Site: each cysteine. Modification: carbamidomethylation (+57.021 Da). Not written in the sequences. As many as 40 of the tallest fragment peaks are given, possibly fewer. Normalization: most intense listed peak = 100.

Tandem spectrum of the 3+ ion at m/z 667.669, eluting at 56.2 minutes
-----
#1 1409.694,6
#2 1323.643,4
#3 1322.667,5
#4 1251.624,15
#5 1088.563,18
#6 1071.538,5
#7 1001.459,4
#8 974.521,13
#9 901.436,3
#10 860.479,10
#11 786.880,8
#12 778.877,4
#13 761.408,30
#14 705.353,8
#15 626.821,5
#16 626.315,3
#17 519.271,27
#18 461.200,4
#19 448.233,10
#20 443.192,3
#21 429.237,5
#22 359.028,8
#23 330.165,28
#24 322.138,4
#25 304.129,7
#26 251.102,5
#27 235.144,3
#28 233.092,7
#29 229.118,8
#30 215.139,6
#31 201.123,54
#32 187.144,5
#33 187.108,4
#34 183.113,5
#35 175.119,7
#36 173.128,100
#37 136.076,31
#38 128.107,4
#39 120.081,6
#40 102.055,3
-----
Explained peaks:
- 102.055: imm E
- 136.076: imm Y
- 173.128: a2
- 183.113: b2-H2O
- 201.123: b2
- 229.118: internal EV
- 233.092: internal YS-H2O
- 251.102: internal YS
- 304.129: internal YSA-H2O
- 322.138: internal YSA
- 330.165: b3
- 429.237: b4
- 626.315: y10++
- 626.821: y10++ isotope
- 705.353: y12++
- 761.408: y6
- 786.880: y13++
- 860.479: y7
- 974.521: y8
- 1071.538: y9-NH3
- 1088.563: y9
- 1251.624: y10
- 1322.667: y11
- 1409.694: y12
Best match: SIEVYSAYNNVKACLRN
Confidence: 99%
Close rivals: -
Modifications: only the fixed ones | Chemical formula: C86H137N25O28S | Theoretical neutral mass: 1999.9786 Da | Matched intensity: 79% | Backbone bonds with an ion: 10 of 16 | Protein: ATPase WRNIP1 (WRNIP1, Q96S55) | Residues: 590-606 | Taxon: Homo sapiens | Order taken from the database: S1-I2, K12-N17

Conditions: Biological source: Homo sapiens. Recorded for this sample: extract: diGly (K-epsilon-GG) ubiquitin remnant enrichment; method: triplex SILAC (light/medium/heavy), basic reversed-phase fractionation, Q Exactive; silac mix: light DMSO, medium lenalidomide 1 uM, heavy lenalidomide 10 uM; fraction: 2. Spectra were acquired by HCD fragmentation.